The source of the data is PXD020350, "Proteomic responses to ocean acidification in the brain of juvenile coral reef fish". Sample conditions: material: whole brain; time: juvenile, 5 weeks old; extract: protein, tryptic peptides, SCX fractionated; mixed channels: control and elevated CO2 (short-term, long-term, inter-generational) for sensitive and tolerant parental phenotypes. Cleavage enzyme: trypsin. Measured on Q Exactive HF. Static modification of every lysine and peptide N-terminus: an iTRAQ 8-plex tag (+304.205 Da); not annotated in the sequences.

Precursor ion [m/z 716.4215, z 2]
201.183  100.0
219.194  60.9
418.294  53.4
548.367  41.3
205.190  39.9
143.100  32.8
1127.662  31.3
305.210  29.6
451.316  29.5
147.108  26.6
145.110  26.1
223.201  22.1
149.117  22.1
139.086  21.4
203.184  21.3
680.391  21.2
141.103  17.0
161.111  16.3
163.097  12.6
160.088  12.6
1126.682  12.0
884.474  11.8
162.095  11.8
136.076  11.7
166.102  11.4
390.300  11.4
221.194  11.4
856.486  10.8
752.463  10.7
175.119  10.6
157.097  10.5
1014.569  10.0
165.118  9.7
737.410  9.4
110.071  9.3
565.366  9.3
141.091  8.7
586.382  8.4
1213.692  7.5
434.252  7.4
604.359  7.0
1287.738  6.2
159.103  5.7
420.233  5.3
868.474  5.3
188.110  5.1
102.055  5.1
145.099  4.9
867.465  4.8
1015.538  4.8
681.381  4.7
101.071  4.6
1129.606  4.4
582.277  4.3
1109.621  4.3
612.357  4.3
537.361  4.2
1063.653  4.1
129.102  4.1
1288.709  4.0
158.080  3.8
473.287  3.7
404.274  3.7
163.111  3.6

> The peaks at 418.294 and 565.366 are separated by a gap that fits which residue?
The residue mass of phenylalanine (F) is 147.068, which matches the gap of 147.072.

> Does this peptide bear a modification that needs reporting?
No modifications to list.

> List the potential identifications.
LFDGFPK
Confidence: 0.90

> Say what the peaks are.
ion	m/z
intact tag	305.210
a1	390.300
b1	418.294
y5^2	434.252
y1	451.316
a2	537.361
y2	548.367
b2	565.366
b3	680.391
b4	737.410
y4	752.463
a5	856.486
b5	884.474
y6	1014.569

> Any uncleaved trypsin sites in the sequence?
None present.

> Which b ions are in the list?
b1, b2, b3, b4 and b5.